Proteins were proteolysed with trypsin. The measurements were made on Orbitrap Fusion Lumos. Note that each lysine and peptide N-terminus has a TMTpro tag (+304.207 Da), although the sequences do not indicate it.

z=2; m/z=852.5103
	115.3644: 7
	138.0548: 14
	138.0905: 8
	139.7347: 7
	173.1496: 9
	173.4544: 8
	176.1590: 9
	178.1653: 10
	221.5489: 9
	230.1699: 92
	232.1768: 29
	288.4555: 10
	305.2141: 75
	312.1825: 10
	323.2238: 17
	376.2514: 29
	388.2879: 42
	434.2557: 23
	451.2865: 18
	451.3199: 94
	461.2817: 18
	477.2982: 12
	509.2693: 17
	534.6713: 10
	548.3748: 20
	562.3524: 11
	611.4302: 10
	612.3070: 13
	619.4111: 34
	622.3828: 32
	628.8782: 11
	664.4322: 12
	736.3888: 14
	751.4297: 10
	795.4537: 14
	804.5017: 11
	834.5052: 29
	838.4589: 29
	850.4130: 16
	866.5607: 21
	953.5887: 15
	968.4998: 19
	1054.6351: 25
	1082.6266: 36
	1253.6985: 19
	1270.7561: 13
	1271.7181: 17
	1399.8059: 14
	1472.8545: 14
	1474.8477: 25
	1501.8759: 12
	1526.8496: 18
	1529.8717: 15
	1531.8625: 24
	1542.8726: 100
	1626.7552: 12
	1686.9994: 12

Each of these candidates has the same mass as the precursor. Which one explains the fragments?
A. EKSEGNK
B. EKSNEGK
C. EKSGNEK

Choice A (EKSEGNK). The b and y ions that match come to 10 for A, 8 for B and 8 for C.

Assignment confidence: good, 95%
Explained peaks:
451.3199	y(1)
622.3828	y(3)
751.4297	y(4)
838.4589	y(5)
1270.7561	y(6)
434.2557	b(1)
866.5607	b(2)
953.5887	b(3)
1082.6266	b(4)
1253.6985	b(6)
1054.6351	a(4)
305.2141	whole tag